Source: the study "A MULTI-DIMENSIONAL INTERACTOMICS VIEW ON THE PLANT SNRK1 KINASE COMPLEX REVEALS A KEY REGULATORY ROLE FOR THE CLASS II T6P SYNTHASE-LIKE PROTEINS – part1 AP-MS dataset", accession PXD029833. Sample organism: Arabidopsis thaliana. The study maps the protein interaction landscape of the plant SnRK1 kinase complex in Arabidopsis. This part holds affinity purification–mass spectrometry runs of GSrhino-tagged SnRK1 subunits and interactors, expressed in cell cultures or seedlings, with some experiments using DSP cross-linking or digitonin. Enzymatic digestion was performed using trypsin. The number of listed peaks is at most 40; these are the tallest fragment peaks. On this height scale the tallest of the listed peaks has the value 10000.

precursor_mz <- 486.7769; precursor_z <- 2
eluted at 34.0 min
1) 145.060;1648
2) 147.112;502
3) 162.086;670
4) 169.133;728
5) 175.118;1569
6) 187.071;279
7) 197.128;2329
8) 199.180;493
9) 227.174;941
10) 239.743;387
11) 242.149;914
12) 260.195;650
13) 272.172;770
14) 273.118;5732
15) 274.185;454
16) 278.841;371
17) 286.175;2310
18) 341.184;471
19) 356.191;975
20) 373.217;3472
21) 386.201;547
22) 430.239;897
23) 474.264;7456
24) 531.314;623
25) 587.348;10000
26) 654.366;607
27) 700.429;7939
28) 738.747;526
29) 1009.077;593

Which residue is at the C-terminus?
K = lysine.

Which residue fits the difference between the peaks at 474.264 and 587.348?
It works out to 113.084, which fits leucine or isoleucine (L/I) (residue mass 113.084).

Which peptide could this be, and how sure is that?
1) ASNILVNNK - almost certain, 98%

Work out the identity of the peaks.
147.112 → y1
474.264 → y4
587.348 → y5
700.429 → y6
273.118 → b3
386.201 → b4
199.180 → internal-IL-CO
227.174 → internal-IL

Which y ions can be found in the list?
y1, y4, y5 and y6.